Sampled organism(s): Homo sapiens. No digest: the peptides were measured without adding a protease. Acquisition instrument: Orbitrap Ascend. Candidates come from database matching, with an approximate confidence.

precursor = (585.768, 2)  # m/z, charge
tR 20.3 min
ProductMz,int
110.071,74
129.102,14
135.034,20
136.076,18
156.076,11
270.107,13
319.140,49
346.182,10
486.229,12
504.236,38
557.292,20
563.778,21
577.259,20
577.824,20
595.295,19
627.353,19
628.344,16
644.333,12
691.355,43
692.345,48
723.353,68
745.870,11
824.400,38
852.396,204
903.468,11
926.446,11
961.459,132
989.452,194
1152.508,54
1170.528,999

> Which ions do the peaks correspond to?
y2+ 319.140 | b5+ 595.295 | b6+ 723.353 | b7+ 852.396 | b8+ 989.452 | b8-H2O++ 486.229 | a7+ 824.400 | a8+ 961.459 | precursor-NH3++ 577.259 | precursor+ 1170.528 | Imm-H 110.071 | Imm-Y 136.076

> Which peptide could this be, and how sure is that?
[Gln->pyro-Glu]-QQRQAQEHY
Confidence: 0.98
Other possibilities: nothing close

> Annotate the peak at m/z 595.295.
The identity of the m/z 595.295 peak is b5+: the first 5 residues (QQRQA), charge 1+.

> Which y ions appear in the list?
y2.